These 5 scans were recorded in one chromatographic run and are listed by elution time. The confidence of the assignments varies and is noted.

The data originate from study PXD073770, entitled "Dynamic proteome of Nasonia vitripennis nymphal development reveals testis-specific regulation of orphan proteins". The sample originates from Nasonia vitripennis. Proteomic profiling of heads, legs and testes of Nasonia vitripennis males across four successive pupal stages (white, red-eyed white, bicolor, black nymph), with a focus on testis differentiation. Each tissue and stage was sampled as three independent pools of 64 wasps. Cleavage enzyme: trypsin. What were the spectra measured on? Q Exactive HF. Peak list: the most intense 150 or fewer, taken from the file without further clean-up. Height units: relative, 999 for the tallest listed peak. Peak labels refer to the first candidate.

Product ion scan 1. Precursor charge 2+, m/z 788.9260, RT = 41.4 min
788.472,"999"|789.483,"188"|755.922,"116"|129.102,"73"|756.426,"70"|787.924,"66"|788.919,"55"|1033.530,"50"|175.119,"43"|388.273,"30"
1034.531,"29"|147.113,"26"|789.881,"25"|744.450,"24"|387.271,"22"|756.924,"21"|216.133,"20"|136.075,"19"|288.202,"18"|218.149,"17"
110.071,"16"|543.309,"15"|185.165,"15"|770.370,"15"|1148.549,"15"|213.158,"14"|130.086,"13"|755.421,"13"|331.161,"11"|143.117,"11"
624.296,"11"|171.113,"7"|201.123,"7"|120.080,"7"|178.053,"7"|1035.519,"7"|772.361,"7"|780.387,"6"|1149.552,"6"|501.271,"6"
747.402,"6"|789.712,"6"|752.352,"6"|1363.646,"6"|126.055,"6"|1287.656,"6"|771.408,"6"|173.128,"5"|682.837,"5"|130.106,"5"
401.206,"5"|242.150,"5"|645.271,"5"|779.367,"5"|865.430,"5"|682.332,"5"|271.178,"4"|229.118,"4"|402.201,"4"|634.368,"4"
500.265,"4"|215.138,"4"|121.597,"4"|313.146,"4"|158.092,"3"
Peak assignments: y1 at 147.11 | y2 at 218.15 | y6 at 624.30 | y7 at 752.35 | y8 at 865.43 | y10 at 1033.53 | y11 at 1148.55 | y13++ at 682.33 | b2 at 213.16 | b5 at 543.31 | y1-H2O at 129.10 | y1-NH3 at 130.09 | y2-NH3 at 201.12 | y4-H2O at 402.20 | a2 at 185.17 | internal SKD-H2O at 313.15 | internal SKD at 331.16 | Imm-F at 120.08 | y1-H2O isotope at 130.11 | y13++ isotope at 682.84 | y10 isotope at 1034.53 | y11 isotope at 1149.55
Match: VLSKDPALQGFSDAK as its M+1 isotope
Probability: 0.99
Lower-ranked matches: none in contention

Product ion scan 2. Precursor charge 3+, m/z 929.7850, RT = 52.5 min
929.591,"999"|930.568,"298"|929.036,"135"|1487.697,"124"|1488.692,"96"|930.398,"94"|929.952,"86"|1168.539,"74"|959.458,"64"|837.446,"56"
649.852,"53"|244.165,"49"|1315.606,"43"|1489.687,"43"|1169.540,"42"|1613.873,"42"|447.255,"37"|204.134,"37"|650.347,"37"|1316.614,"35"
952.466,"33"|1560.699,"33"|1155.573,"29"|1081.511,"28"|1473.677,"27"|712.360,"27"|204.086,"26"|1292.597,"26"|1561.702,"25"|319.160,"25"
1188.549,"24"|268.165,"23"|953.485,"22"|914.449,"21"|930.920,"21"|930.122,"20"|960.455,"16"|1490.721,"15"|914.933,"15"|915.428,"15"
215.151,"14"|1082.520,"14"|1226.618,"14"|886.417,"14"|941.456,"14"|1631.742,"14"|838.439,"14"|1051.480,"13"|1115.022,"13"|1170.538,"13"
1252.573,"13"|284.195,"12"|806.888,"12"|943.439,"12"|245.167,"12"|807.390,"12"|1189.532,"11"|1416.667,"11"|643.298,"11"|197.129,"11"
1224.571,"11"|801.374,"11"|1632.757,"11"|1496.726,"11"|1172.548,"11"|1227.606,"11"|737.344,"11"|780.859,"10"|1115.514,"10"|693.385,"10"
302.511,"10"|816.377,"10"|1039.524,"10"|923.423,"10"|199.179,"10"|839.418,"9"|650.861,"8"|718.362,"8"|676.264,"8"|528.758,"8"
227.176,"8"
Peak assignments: y2 at 204.13 | y3 at 319.16 | y4 at 447.26 | y6 at 693.39 | y8 at 837.45 | y9 at 952.47 | y10 at 1081.51 | y11 at 1168.54 | y12 at 1315.61 | y13 at 1416.67 | y14 at 1473.68 | y14++ at 737.34 | y15 at 1560.70 | y15++ at 780.86 | y16 at 1631.74 | y16++ at 816.38 | y18++ at 914.45 | y22++ at 1115.02 | b3 at 284.20 | b9 at 959.46 | b10++ at 528.76 | b11 at 1155.57 | b12 at 1226.62 | b9-H2O at 941.46 | b16-NH3++ at 801.37 | internal PV at 197.13 | internal LI-CO at 199.18 | internal LI at 227.18 | internal PVA at 268.17 | b9 isotope at 960.46 | y10 isotope at 1082.52 | y22++ isotope at 1115.51 | y11 isotope at 1169.54 | y11 2nd isotope at 1170.54 | y12 isotope at 1316.61 | y15 isotope at 1561.70 | y16 isotope at 1632.76
Match: GLIC[Carbamidomethyl]NKDGTPVASGTFSEDGSFVKDGK as its M+1 isotope
Probability: 0.99
Lower-ranked matches: none in contention

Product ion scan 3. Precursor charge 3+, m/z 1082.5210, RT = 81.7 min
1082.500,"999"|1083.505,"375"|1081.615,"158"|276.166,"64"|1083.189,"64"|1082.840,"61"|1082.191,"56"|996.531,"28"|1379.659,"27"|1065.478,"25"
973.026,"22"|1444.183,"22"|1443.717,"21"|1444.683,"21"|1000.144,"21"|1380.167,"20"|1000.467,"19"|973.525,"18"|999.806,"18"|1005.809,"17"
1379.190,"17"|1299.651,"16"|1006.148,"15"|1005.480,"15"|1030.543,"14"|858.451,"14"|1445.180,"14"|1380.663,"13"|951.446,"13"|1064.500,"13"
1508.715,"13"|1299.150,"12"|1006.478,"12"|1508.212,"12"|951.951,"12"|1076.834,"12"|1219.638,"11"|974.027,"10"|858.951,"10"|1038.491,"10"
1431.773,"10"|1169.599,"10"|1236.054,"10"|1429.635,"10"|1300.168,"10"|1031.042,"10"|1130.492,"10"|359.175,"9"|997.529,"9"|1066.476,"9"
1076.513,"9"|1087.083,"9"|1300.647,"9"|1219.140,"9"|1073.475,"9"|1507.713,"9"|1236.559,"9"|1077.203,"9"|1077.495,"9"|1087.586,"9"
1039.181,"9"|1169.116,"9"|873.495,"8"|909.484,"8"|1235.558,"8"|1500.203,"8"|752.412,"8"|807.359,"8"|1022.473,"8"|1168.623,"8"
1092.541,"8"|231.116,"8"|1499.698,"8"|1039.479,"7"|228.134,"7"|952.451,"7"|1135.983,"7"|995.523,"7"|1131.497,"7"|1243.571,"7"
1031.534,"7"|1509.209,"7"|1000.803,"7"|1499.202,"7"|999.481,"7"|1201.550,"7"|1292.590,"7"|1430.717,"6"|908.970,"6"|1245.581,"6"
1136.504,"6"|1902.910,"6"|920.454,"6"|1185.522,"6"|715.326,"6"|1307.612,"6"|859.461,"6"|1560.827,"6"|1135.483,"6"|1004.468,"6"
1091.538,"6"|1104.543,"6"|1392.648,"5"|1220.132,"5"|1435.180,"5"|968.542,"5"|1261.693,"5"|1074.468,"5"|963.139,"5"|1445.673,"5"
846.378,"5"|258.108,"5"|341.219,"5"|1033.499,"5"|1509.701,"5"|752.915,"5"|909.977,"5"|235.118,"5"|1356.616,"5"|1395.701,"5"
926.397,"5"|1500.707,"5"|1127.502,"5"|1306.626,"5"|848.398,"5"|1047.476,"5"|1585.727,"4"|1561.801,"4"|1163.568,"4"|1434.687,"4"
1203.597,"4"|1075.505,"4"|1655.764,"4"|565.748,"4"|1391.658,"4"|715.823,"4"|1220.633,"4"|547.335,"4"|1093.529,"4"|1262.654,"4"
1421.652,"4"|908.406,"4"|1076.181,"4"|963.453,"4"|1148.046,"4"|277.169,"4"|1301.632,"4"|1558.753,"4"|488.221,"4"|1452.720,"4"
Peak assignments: y7 at 873.50 | y12++ at 752.41 | y14++ at 858.45 | y15++ at 908.97 | y16++ at 973.03 | y17++ at 1030.54 | y18++ at 1087.08 | y19++ at 1168.62 | y20++ at 1219.14 | y21++ at 1299.15 | y22++ at 1379.19 | y24++ at 1507.71 | y24+++ at 1005.48 | b2 at 231.12 | b3 at 359.18 | b4 at 488.22 | b21++ at 1307.61 | y23-H2O++ at 1434.69 | y24-NH3++ at 1499.20 | p-H2O+++ at 1076.18 | p-NH3+++ at 1076.51 | p+++ at 1082.19 | y12++ isotope at 752.92 | y14++ isotope at 858.95 | y16++ isotope at 973.53 | y16++ 2nd isotope at 974.03 | y24+++ isotope at 1005.81 | y24+++ 2nd isotope at 1006.15 | y24+++ 3rd isotope at 1006.48 | y17++ isotope at 1031.04 | y18++ isotope at 1087.59 | y19++ isotope at 1169.12 | y20++ isotope at 1219.64 | y20++ 2nd isotope at 1220.13 | y20++ 3rd isotope at 1220.63 | y21++ isotope at 1299.65 | y23-H2O++ isotope at 1435.18 | y24-NH3++ isotope at 1499.70 | y24-NH3++ 2nd isotope at 1500.20 | y24-NH3++ 3rd isotope at 1500.71 | y24++ isotope at 1508.21 | y24++ 2nd isotope at 1508.72 | y24++ 3rd isotope at 1509.21
Match: MVQEC[Carbamidomethyl]C[Carbamidomethyl]TYIDKTPDRETMIELIETLR as its M+1 isotope
Probability: 0.99
Lower-ranked matches: none in contention

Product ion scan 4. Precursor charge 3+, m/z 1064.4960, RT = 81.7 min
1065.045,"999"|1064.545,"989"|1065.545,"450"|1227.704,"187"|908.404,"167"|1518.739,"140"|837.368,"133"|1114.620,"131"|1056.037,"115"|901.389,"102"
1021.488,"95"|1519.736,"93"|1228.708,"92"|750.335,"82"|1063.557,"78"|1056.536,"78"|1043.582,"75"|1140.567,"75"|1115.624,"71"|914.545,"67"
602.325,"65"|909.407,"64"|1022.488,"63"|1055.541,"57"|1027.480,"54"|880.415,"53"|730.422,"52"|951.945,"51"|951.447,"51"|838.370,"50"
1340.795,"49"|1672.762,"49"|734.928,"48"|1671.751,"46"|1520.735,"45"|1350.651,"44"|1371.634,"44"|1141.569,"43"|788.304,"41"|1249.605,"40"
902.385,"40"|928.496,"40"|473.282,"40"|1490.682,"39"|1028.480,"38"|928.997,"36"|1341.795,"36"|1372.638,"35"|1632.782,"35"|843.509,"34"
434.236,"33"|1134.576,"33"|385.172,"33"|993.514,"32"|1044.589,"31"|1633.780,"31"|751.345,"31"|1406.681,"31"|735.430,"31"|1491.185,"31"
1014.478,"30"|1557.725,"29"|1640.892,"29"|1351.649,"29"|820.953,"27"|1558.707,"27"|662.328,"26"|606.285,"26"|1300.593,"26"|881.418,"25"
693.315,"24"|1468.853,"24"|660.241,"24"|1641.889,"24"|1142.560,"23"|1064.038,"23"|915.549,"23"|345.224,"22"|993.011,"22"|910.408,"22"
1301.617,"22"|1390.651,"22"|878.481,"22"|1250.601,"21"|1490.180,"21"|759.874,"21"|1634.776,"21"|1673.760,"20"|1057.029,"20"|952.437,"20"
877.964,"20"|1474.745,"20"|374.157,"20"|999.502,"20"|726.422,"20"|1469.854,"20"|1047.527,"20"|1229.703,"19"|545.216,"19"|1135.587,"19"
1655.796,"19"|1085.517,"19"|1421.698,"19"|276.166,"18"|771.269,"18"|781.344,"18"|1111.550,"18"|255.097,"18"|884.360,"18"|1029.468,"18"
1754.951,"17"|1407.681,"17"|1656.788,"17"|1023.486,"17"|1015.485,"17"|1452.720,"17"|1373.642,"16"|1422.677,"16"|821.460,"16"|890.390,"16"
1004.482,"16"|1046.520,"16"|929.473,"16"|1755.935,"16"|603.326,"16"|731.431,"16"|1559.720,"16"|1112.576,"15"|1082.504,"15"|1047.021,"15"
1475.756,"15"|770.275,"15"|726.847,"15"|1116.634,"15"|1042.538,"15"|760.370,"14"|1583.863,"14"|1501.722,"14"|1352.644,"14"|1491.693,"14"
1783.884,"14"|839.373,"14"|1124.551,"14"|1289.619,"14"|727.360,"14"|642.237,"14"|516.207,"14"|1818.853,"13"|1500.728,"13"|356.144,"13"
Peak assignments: y4 at 434.24 | y6 at 606.29 | y7 at 693.32 | y8 at 750.34 | y9 at 837.37 | y10 at 908.40 | y11 at 1021.49 | y12 at 1134.58 | y13 at 1249.61 | y14 at 1350.65 | y15 at 1421.70 | y16 at 1518.74 | y16++ at 759.87 | y17 at 1632.78 | y18 at 1818.85 | b7 at 781.34 | b8 at 880.42 | b9 at 1027.48 | b10 at 1140.57 | b11 at 1300.59 | b12 at 1371.63 | b13 at 1557.73 | b14 at 1671.75 | y10-H2O at 890.39 | y16-H2O at 1500.73 | y16-NH3 at 1501.72 | a10 at 1112.58 | internal PATD at 385.17 | y8 isotope at 751.35 | y16++ isotope at 760.37 | y9 isotope at 838.37 | y9 2nd isotope at 839.37 | b8 isotope at 881.42 | y10 isotope at 909.41 | y10 2nd isotope at 910.41 | y11 isotope at 1022.49 | y11 2nd isotope at 1023.49 | b9 isotope at 1028.48 | y12 isotope at 1135.59 | b10 isotope at 1141.57 | y13 isotope at 1250.60 | y14 isotope at 1351.65 | y14 2nd isotope at 1352.64 | b12 isotope at 1372.64 | b12 2nd isotope at 1373.64 | y16 isotope at 1519.74 | y16 2nd isotope at 1520.74 | y17 isotope at 1633.78 | y17 2nd isotope at 1634.78 | b14 isotope at 1672.76 | b14 2nd isotope at 1673.76
Match: LQGHESEVFIC[Carbamidomethyl]AWNPATDLLASGSGDSTAR as its M+2 isotope
Probability: 0.80
Lower-ranked matches: LQGHESEVFIC[Carbamidomethyl]AWN[Deamidated]PATDLLASGSGDSTAR as its M+1 isotope (0.05)

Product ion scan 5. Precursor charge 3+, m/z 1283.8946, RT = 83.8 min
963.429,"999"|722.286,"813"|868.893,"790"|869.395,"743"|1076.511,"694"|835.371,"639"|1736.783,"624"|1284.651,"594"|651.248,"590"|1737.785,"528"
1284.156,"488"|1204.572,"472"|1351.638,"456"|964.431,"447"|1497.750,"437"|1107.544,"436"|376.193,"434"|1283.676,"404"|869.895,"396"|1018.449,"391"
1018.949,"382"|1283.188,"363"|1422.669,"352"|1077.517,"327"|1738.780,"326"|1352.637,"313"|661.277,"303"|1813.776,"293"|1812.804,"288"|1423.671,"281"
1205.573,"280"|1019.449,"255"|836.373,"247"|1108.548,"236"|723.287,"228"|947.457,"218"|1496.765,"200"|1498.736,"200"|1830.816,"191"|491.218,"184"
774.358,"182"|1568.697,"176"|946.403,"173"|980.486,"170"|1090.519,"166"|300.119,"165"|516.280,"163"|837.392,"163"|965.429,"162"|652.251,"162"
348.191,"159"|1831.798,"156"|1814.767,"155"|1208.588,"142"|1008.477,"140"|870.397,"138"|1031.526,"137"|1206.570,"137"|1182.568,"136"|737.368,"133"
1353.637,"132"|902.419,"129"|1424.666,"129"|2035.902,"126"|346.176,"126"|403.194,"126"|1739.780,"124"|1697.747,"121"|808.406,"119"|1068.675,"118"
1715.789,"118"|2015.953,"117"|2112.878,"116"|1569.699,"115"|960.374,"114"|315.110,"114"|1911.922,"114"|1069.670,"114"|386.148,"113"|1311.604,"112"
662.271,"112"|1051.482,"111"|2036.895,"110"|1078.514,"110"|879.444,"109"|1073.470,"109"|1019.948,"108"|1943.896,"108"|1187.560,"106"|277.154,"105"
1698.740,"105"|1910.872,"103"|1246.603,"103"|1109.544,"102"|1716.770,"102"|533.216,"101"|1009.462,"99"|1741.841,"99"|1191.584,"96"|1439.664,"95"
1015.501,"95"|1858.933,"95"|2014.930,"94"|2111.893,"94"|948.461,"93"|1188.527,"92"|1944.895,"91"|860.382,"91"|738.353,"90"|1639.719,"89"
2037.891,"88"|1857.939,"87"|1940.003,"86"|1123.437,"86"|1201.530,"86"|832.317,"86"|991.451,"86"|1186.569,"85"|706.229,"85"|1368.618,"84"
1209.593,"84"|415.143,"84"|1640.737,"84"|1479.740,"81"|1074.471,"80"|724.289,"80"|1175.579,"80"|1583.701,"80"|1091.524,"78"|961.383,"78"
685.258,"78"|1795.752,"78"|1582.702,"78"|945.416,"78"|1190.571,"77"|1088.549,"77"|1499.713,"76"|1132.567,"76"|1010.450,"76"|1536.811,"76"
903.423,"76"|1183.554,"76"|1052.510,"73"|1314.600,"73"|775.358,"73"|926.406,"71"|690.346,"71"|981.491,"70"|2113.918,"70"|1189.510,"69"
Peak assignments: y4 at 376.19 | y5 at 491.22 | y6 at 651.25 | y7 at 722.29 | y8 at 835.37 | y9 at 963.43 | y10 at 1076.51 | y11 at 1204.57 | y12 at 1351.64 | y13 at 1422.67 | y14 at 1582.70 | y15 at 1639.72 | y16 at 1736.78 | y16++ at 868.89 | y17++ at 926.41 | y19 at 2035.90 | y19++ at 1018.45 | b2 at 277.15 | b3 at 348.19 | b6 at 690.35 | b9 at 1008.48 | b10 at 1107.54 | b11 at 1208.59 | b12 at 1368.62 | b14 at 1568.70 | b15 at 1697.75 | b19 at 2111.89 | y9-H2O at 945.42 | y9-NH3 at 946.40 | y11-H2O at 1186.57 | y16-NH3++ at 860.38 | b9-NH3 at 991.45 | b10-NH3 at 1090.52 | b11-H2O at 1190.57 | b16-NH3 at 1795.75 | a9 at 980.49 | internal DPS at 300.12 | internal PGC[Carbamidomethyl] at 315.11 | internal PGC[Carbamidomethyl]A at 386.15 | internal DPSD at 415.14 | internal PGC[Carbamidomethyl]AF at 533.22 | internal PGC[Carbamidomethyl]AFQ at 661.28 | y6 isotope at 652.25 | y7 isotope at 723.29 | y7 2nd isotope at 724.29 | y8 isotope at 836.37 | y16++ isotope at 869.40 | y16++ 2nd isotope at 869.90 | y16++ 3rd isotope at 870.40 | y9 isotope at 964.43 | y9 2nd isotope at 965.43 | a9 isotope at 981.49 | y19++ isotope at 1018.95 | y19++ 2nd isotope at 1019.45 | y19++ 3rd isotope at 1019.95 | y10 isotope at 1077.52 | y10 2nd isotope at 1078.51 | b10-NH3 isotope at 1091.52 | b10 isotope at 1108.55 | b10 2nd isotope at 1109.54 | b11-H2O isotope at 1191.58 | y11 isotope at 1205.57 | y11 2nd isotope at 1206.57 | b11 isotope at 1209.59 | y12 isotope at 1352.64 | y12 2nd isotope at 1353.64 | y13 isotope at 1423.67 | y13 2nd isotope at 1424.67 | b14 isotope at 1569.70 | y14 isotope at 1583.70 | b15 isotope at 1698.74 | y16 isotope at 1737.79 | y16 2nd isotope at 1738.78 | y16 3rd isotope at 1739.78 | y19 isotope at 2036.90 | y19 2nd isotope at 2037.89
Match: YLAVDQFGNVTC[Carbamidomethyl]EAEDPSDPGC[Carbamidomethyl]AFQIQLAC[Carbamidomethyl]DGSGR as its M+2 isotope
Probability: 0.99
Lower-ranked matches: none in contention